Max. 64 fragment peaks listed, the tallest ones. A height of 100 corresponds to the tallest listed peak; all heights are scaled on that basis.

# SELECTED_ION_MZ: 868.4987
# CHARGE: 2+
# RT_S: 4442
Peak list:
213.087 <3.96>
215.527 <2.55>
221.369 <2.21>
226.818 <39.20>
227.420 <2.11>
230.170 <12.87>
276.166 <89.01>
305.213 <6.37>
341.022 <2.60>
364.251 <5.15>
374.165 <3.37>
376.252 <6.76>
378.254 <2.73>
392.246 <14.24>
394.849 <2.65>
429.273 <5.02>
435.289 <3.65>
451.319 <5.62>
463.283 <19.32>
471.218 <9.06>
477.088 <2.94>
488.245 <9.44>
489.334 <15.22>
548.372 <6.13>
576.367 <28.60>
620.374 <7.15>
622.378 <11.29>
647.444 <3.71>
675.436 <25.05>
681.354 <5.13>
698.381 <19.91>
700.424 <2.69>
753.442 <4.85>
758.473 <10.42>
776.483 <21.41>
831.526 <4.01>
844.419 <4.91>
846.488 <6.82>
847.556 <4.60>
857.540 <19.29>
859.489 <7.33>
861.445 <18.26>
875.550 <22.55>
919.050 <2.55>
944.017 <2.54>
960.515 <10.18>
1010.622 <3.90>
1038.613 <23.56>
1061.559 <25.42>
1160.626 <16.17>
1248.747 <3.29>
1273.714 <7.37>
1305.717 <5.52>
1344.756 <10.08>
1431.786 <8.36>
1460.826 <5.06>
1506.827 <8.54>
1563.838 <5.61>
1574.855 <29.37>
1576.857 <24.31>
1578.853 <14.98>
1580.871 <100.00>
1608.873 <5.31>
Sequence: (tmtpro)-SALVTVYPLPDTR
Probability: 99%
Competing matches: none found
Molecular formula: C73[13C]7H131N17[15N]2O23
Calculated mass: 1734.9841 Da
Error: -0.7 ppm
Intensity explained: 57%
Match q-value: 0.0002
Annotated peaks: internal PD (213.087) | y(2) (276.166) | intact tag (305.213) | a(1) (364.251) | y(3)-NH3 (374.165) | b(1) (392.246) | a(2) (435.289) | b(2) (463.283) | y(4)-NH3 (471.218) | y(4) (488.245) | a(3) (548.372) | b(3) (576.367) | a(4) (647.444) | b(4) (675.436) | y(6)-NH3 (681.354) | y(6) (698.381) | b(5)-H2O (758.473) | b(5) (776.483) | y(7)-NH3 (844.419) | a(6) (847.556) | b(6)-H2O (857.540) | prec-H2O(2+) (859.489) | y(7) (861.445) | b(6) (875.550) | y(8) (960.515) | a(7) (1010.622) | b(7) (1038.613) | y(9) (1061.559) | y(10) (1160.626) | b(9) (1248.747) | y(11) (1273.714) | y(12) (1344.756) | b(11) (1460.826)

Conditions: enzyme=trypsin. The instrument was Orbitrap Fusion Lumos.